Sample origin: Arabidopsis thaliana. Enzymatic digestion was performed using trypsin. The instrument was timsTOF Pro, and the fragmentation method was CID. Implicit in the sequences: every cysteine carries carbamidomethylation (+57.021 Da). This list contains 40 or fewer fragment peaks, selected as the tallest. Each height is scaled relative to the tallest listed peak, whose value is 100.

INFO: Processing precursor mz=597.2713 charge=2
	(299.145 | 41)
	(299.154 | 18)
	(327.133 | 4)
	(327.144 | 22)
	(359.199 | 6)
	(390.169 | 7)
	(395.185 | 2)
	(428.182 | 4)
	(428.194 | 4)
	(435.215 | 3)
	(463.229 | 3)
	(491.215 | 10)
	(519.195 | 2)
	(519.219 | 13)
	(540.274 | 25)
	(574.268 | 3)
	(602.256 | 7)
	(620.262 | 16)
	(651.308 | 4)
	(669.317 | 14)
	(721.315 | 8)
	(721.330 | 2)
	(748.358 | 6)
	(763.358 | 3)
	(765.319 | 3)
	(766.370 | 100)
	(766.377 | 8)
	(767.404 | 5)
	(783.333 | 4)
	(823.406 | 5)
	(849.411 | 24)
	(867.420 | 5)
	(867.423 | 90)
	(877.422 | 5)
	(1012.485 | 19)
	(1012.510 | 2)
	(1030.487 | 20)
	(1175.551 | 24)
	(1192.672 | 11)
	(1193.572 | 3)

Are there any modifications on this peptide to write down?
No.

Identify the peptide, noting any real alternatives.
  YYTPEYETK, confident

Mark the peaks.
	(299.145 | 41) a2
	(299.154 | 18) ?
	(327.133 | 4) b2
	(327.144 | 22) ?
	(359.199 | 6) y3-H2O
	(390.169 | 7) PEY internal
	(395.185 | 2) ?
	(428.182 | 4) b3
	(428.194 | 4) ?
	(435.215 | 3) ?
	(463.229 | 3) ?
	(491.215 | 10) ?
	(519.195 | 2) ?
	(519.219 | 13) ?
	(540.274 | 25) y4
	(574.268 | 3) ?
	(602.256 | 7) ?
	(620.262 | 16) PEYET internal
	(651.308 | 4) y5-H2O
	(669.317 | 14) y5
	(721.315 | 8) ?
	(721.330 | 2) ?
	(748.358 | 6) y6-H2O
	(763.358 | 3) ?
	(765.319 | 3) ?
	(766.370 | 100) y6
	(766.377 | 8) ?
	(767.404 | 5) ?
	(783.333 | 4) ?
	(823.406 | 5) ?
	(849.411 | 24) y7-H2O
	(867.420 | 5) y7
	(867.423 | 90) ?
	(877.422 | 5) ?
	(1012.485 | 19) y8-H2O
	(1012.510 | 2) ?
	(1030.487 | 20) y8
	(1175.551 | 24) ?
	(1192.672 | 11) ?
	(1193.572 | 3) ?

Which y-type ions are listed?
y4, y5, y6, y7 and y8.

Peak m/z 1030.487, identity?
That's y8 at m/z 1030.487, in other words the last 8 residues (YTPEYETK), charge 1+.

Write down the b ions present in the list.
b2 and b3.